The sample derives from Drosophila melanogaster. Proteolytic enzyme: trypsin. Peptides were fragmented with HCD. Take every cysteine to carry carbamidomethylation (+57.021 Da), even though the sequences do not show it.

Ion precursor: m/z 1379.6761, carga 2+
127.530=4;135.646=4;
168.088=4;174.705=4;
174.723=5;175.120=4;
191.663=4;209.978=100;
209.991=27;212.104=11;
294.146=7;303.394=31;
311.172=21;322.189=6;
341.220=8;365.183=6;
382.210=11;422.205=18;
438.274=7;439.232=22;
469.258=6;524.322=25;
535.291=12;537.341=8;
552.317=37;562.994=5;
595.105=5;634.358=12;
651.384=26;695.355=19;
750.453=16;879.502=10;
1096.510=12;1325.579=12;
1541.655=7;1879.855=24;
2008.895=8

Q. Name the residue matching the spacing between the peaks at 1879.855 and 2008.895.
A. Peak-to-peak difference 129.040; matches glutamate (E), residue mass 129.043.

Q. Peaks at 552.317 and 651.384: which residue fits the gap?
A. A residue mass of 99.068, that of valine (V), matches the observed gap of 99.067.

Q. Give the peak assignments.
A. 175.120 = y1 | 322.189 = y2 | 469.258 = y3 | 695.355 = y5 | 1096.510 = y9 | 1325.579 = y12 | 1541.655 = y14 | 1879.855 = y17 | 2008.895 = y18 | 212.104 = b2 | 311.172 = b3 | 382.210 = b4 | 439.232 = b5 | 552.317 = b6 | 651.384 = b7 | 750.453 = b8 | 879.502 = b9 | 294.146 = b3-17 | 365.183 = b4-17 | 422.205 = b5-17 | 535.291 = b6-17 | 634.358 = b7-17 | 524.322 = a6 | 341.220 = int. VAGI | 438.274 = int. PVAGI | 537.341 = int. PVAGIV

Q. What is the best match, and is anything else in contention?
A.
  NPVAGIVVEPIQSEGGDNEASPEFFR - 99%

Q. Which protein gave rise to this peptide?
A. (S)-3-amino-2-methylpropionate transaminase (Gabat, Q8MYV0), residues 272 to 297 (other genes whose proteins hold it: 1).